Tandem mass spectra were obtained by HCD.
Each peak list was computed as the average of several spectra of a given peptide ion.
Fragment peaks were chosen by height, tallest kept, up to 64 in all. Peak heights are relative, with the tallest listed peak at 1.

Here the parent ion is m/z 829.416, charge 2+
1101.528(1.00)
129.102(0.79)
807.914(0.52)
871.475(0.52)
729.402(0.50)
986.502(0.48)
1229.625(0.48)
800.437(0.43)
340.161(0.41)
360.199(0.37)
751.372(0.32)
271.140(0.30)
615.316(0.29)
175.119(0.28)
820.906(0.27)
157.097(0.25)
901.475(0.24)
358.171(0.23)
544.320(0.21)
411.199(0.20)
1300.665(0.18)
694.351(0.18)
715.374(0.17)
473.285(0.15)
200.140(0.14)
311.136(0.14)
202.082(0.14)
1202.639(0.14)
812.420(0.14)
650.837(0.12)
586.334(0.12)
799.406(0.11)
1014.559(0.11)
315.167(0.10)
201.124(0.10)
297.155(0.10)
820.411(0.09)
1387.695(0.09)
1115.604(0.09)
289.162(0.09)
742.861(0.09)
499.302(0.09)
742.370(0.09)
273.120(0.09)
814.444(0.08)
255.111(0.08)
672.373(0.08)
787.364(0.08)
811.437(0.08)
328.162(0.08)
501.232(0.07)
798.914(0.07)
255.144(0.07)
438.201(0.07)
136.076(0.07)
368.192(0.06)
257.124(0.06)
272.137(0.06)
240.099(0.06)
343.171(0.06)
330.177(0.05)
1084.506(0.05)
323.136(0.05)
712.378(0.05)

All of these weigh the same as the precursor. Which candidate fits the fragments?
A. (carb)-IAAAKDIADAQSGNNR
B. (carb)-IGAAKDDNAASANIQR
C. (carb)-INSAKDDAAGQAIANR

Candidate C: (carb)-INSAKDDAAGQAIANR. Matched b and y ions stand at 5 for A, 4 for B and 22 for C.

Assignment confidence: firm, 99%
Assignments: 1101.528 y11; 129.102 a1; 871.475 y9; 729.402 y7; 986.502 y10; 1229.625 y12; 800.437 y8; 340.161 b3-H2O; 360.199 y3; 751.372 y15++; 271.140 b2; 615.316 y12++; 175.119 y1; 820.906 prec-NH3++; 157.097 b1; 358.171 b3; 544.320 y5; 411.199 b4-H2O; 1300.665 y13; 694.351 y14++; 473.285 y4; 200.140 int(AK); 202.082 int(NS); 650.837 y13++; 315.167 int(AKD); 820.411 prec-H2O++; 1387.695 y14; 289.162 y2; 742.861 y15-NH3++; 273.120 int(NSA); 255.111 int(NSA-H2O); 672.373 y6; 787.364 b7; 328.162 int(AAGQ); 257.124 int(AGQ); 272.137 y2-NH3; 343.171 y3-NH3; 330.177 a3; 1084.506 y11-NH3; 712.378 y7-NH3